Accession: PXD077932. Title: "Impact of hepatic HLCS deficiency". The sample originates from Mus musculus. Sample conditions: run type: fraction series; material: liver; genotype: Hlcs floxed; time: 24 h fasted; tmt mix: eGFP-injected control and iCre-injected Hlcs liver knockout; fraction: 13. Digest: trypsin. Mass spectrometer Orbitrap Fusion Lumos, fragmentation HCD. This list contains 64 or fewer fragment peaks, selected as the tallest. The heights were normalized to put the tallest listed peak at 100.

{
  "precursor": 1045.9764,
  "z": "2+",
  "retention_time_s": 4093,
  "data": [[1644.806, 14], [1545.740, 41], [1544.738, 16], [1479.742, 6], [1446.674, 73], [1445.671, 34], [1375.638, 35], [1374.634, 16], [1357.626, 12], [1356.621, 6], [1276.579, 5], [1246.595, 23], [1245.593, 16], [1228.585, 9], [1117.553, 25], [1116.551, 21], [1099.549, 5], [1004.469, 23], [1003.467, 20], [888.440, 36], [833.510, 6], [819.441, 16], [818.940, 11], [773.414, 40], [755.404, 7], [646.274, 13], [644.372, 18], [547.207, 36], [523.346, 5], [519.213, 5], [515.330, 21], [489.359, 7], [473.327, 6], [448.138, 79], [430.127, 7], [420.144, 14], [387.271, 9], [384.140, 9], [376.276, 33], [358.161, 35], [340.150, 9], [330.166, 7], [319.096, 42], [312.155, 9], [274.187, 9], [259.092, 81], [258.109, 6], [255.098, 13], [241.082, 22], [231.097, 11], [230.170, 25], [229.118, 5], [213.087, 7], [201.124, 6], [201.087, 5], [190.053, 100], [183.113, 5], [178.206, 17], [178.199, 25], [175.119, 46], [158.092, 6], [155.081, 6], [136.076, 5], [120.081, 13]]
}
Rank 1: [Acetyl]-M[Oxidation]EEVVAEELDDEEQLVR
Confidence: very high, 99%
Lower-ranked matches: -
Mods: acetylation on the N-terminus and oxidation on M1 | Elemental formula: C86H139N21O37S | Monoisotopic mass: 2089.9361 Da | Matched intensity: 69% | Source protein: Deubiquitinase OTUD6B (Otud6b, Q8K2H2) | Location: 1-17 | Precursor neutral mass: 2089.938 Da
Ions assigned:
mz,ion
175.119,y1
274.187,y2
387.271,y3
515.330,y4
644.372,y5
773.414,y6
888.440,y7
1003.467,y8
1116.551,y9
1245.593,y10
1374.634,y11
1445.671,y12
1544.738,y13
190.053,b1
319.096,b2
448.138,b3
547.207,b4
646.274,b5
158.092,y1-NH3
755.404,y6-H2O
1356.621,y11-H2O
255.098,b2-CH4SO
384.140,b3-CH4SO
430.127,b3-H2O
420.144,a3
519.213,a4
201.087,AE internal
201.124,EV-CO internal
229.118,EV internal
231.097,EE-CO internal
241.082,EE-H2O internal
258.109,EQ internal
259.092,EE internal
340.150,EEV-H2O internal
358.161,EEV internal
1004.469,y8 isotope
1117.553,y9 isotope
1246.595,y10 isotope